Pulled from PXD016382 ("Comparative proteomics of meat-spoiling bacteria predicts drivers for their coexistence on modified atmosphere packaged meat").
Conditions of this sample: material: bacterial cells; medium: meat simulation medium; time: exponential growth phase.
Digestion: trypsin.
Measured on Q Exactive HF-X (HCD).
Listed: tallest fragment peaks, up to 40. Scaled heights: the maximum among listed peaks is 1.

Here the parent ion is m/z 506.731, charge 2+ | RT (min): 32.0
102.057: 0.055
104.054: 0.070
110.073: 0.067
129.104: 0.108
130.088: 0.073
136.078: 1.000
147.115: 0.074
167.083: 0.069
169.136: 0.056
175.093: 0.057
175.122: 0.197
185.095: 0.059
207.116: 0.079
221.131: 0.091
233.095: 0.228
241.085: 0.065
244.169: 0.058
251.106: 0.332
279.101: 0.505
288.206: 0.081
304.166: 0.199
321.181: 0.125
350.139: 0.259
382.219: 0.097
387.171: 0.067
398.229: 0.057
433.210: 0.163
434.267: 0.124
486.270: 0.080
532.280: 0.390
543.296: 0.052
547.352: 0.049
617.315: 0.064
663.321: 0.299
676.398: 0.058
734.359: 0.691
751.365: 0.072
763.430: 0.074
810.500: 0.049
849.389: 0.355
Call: YDAMVEER
ID confidence: 99%
Mods: none
Calculated monoisotopic mass: 1011.4331 Da
Protein: ABC transporter ATP-binding protein/permease (MX635_11705, A0AAW8RHD1)
Position in protein: 457-464
Observed mass: 1011.447 Da
Fragment annotation: 102.057 = imm E; 104.054 = imm M; 136.078 = imm Y; 175.122 = y1; 251.106 = a2; 279.101 = b2; 304.166 = y2; 350.139 = b3; 433.210 = y3; 532.280 = y4; 663.321 = y5; 734.359 = y6; 849.389 = y7